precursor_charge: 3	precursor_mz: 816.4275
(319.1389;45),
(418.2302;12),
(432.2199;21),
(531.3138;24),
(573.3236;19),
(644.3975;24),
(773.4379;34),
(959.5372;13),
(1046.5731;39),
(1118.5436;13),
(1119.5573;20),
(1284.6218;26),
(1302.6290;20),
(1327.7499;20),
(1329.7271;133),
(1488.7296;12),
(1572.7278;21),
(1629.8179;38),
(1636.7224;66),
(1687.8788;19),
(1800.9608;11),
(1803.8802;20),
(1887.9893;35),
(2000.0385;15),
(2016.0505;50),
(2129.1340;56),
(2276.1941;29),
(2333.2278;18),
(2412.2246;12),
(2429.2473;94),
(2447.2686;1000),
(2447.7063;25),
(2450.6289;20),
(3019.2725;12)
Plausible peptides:
1. NGFIQSLKDDPSVSK[+58.0055]EILAEAK, more likely than not
Neutral mass: 2446.261 Da
Identified fragments:
(319.1389;45) b3,
(418.2302;12) y4,
(432.2199;21) b4,
(531.3138;24) y5,
(573.3236;19) y10++,
(644.3975;24) y6,
(773.4379;34) y7,
(959.5372;13) y8,
(1046.5731;39) y9,
(1118.5436;13) b10,
(1119.5573;20) unassigned,
(1284.6218;26) b12-H2O,
(1302.6290;20) b12,
(1327.7499;20) unassigned,
(1329.7271;133) y12,
(1488.7296;12) b14,
(1572.7278;21) unassigned,
(1629.8179;38) unassigned,
(1636.7224;66) unassigned,
(1687.8788;19) y15,
(1800.9608;11) y16,
(1803.8802;20) b16,
(1887.9893;35) y17,
(2000.0385;15) unassigned,
(2016.0505;50) y18,
(2129.1340;56) y19,
(2276.1941;29) y20,
(2333.2278;18) y21,
(2412.2246;12) unassigned,
(2429.2473;94) unassigned,
(2447.2686;1000) parent,
(2447.7063;25) unassigned,
(2450.6289;20) unassigned,
(3019.2725;12) unassigned

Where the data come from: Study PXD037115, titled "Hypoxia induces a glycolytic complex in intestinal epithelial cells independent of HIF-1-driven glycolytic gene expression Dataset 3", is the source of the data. The sample originates from Homo sapiens. The study asks how hypoxia promotes glycolysis beyond HIF-1-driven transcription of glycolytic enzymes. Rate-limiting glycolytic enzymes were immunoprecipitated from Caco-2 intestinal epithelial cells kept in normoxia or hypoxia (1% O2), and their interactomes were analysed by mass spectrometry. Sample details: strain: Caco-2; material: cells. Proteolytic enzyme: trypsin. Mass spectrometer: Q Exactive. Note that fragments of known charge are reported as if singly charged.